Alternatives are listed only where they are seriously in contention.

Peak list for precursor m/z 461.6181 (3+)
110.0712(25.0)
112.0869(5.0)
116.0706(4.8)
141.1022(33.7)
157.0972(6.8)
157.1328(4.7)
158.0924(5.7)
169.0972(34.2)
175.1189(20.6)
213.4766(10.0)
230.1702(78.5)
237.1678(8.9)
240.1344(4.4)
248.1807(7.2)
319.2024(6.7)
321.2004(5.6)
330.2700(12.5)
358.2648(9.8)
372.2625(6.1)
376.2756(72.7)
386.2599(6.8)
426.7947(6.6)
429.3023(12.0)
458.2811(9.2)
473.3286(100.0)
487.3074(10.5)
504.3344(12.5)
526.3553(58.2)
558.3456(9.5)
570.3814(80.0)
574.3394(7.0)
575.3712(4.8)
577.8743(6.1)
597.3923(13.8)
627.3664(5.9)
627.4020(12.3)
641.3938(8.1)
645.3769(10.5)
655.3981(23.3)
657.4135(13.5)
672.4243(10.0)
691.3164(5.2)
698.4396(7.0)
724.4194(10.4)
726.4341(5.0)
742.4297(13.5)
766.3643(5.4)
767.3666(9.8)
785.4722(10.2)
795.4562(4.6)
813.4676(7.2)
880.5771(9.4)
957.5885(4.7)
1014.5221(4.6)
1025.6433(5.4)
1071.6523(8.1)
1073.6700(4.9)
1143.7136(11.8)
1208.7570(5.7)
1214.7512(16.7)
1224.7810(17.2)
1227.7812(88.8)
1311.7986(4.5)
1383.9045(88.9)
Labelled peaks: y1 +K(tmt) (376.2756), y2 +P (473.3286), y2++ (237.1678), y3 +P (570.3814), y4 +S (657.4135), y6 +K(tmt)E (1143.7136), y7 +A (1214.7512), y8 +P (1311.7986), b2 +AP (169.0972), b3 +A (240.1344), b4 +K(tmt) (597.3923), b5 +E (726.4341), b6 +S (813.4676), y1-H2O (358.2648), b6-H2O (795.4562), a2 (141.1022), a5 (698.4396), a6 (785.4722), internal PAK(tmt) (526.3553), internal AK(tmt)E (558.3456), internal K(tmt)ES (574.3394), internal AK(tmt)ES (645.3769), internal PAK(tmt)E (655.3981), internal PAK(tmt)ES (742.4297), tag ion (230.1702)
Match: APAK(tmt)ESPPK(tmt), probability 0.99
Theoretical neutral mass: 1381.8335 Da; Error: -0.7 ppm; Matched intensity: 56%; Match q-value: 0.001; Protein match: Beta/gamma crystallin domain-containing protein 1 (CRYBG1, Q9Y4K1); Taxon: Homo sapiens; Observed mass: 1381.832 Da; Order not shown by the fragments: none

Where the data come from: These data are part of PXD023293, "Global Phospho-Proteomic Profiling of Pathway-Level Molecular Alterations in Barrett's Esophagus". The sample material stems from Homo sapiens. Sample conditions: material: esophageal biopsy; multiplexed: Barrett's esophagus, paired adjacent normal and non-Barrett's control biopsies. enzyme=trypsin. Mass spectrometer: Q Exactive HF-X. Charge deconvolution was applied to those fragments whose charge was readable.